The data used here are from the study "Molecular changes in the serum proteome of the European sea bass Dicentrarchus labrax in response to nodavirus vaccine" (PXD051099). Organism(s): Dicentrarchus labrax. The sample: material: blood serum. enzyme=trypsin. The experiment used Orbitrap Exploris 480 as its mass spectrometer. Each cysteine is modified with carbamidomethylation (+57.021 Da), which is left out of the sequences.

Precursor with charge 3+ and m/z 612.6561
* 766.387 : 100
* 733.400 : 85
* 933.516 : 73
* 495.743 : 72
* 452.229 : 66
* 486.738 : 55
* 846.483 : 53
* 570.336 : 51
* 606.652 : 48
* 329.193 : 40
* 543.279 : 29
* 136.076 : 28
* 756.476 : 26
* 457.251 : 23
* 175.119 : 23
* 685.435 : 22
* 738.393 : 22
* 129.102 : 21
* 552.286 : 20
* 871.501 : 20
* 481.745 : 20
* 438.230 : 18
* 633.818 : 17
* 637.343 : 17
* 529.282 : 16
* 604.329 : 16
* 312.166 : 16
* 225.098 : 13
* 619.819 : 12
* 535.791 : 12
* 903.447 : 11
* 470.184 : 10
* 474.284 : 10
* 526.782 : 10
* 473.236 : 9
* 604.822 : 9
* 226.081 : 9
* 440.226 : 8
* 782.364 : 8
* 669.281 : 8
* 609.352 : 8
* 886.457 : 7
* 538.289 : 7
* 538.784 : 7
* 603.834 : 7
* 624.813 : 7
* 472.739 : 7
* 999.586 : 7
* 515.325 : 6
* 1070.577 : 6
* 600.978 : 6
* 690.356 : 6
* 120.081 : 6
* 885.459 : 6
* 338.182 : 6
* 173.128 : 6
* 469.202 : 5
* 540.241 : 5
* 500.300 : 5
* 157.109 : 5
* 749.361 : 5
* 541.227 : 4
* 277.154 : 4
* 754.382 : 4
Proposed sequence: RLGFYEHSLYLQPGR - near certain
Modifications: none; Precursor mass error: -0.8 ppm; Share of listed intensity explained: 76%; Cleavages seen: 10 of 14; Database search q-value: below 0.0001; Protein match: Inter-alpha-trypsin inhibitor heavy chain 2 (itih2, A0A8C4NZU9); Organism: Dicentrarchus labrax; Stretches of unproven order: R1-F4, P13-G14
Peak annotations:
immonium F 120.081
immonium Y 136.076
y1-H2O 157.109
y1 175.119
int. HS 225.098
int. LY 277.154
y3-NH3 312.166
y3 329.193
int. HSL 338.182
y4-NH3 440.226
b7++ 452.229
y4 457.251
b4 474.284
b8-H2O++ 486.738
b8++ 495.743
y9-H2O++ 526.782
y9++ 535.791
b9-H2O++ 543.279
b9++ 552.286
y5 570.336
precursor-H2O+++ 606.652
a5 609.352
b10-H2O++ 624.813
b10++ 633.818
b5 637.343
b11++ 690.356
y6 733.400
a6 738.393
b6-NH3 749.361
b12++ 754.382
b6 766.387
y7 846.483
b7 903.447
y8 933.516
y9 1070.577